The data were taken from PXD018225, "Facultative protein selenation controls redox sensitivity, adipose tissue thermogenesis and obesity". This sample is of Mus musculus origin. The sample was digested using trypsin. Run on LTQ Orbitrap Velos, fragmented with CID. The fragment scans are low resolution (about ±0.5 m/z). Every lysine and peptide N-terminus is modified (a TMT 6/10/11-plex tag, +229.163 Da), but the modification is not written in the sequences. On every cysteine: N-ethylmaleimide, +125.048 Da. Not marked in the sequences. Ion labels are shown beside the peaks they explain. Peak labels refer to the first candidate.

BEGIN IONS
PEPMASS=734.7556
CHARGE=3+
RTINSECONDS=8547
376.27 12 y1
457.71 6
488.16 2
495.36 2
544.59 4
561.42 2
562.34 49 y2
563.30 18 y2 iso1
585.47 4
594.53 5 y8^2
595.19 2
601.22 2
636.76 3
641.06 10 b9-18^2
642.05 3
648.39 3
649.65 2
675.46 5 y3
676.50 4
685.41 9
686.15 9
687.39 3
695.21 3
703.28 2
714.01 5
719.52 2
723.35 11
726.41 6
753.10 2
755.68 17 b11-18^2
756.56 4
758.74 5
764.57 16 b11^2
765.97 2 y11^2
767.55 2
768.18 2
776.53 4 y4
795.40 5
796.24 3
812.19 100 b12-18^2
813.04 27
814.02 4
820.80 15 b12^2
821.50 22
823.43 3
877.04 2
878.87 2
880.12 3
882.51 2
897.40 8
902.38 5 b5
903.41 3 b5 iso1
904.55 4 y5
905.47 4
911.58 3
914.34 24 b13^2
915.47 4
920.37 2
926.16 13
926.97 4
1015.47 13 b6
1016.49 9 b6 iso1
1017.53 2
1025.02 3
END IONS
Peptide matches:
  TCLMVLPSVQTIWK, 99%
Mods: only the fixed ones; Elemental formula: C96[13C]8H170N20[15N]2O25S2; Calculated monoisotopic mass: 2201.2358 Da; Mass error: +4.2 ppm; Intensity explained: 59%; Cleavages seen: 8 of 13; Residues whose order the peaks leave open: T1-L3, M4-V5, P7-V9